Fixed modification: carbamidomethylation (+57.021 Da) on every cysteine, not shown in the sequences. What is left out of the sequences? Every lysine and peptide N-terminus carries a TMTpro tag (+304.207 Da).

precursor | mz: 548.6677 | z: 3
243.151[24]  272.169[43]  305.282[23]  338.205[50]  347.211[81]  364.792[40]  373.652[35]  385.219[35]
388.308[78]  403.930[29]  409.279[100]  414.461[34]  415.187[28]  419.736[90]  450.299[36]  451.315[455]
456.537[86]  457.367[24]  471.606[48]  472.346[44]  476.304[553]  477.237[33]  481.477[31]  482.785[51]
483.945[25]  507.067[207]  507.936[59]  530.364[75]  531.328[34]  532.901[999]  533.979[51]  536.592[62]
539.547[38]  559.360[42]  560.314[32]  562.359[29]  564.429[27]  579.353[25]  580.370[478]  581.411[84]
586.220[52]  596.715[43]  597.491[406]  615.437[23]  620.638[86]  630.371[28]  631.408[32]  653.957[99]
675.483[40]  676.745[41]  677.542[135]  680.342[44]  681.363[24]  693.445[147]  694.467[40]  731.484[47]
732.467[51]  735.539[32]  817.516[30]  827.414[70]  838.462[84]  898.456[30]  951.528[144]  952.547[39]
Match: IEQYLLEK 99%
Mass error: +1.3 ppm
Cleavages seen: 4 of 7
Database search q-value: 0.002
Protein's organism: Homo sapiens
Order taken from the database: I1-Y4
Ion assignments:
451.315	y1
476.304	y5-H2O++
562.359	y2-H2O
580.370	y2
693.445	y3
838.462	b4
951.528	b5
952.547	y5-NH3

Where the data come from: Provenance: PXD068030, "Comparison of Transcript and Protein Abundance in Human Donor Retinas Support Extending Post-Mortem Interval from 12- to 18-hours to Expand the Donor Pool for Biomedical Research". Organism: Homo sapiens. Sample details: material: retina (macular punch inferior to fovea); mixed in multiplex: post-mortem interval 12 h and 18 h, 7 donors; fraction: high pH fraction 30% acetonitrile. enzyme=trypsin. Mass spectrometer Orbitrap Eclipse, fragmentation CID.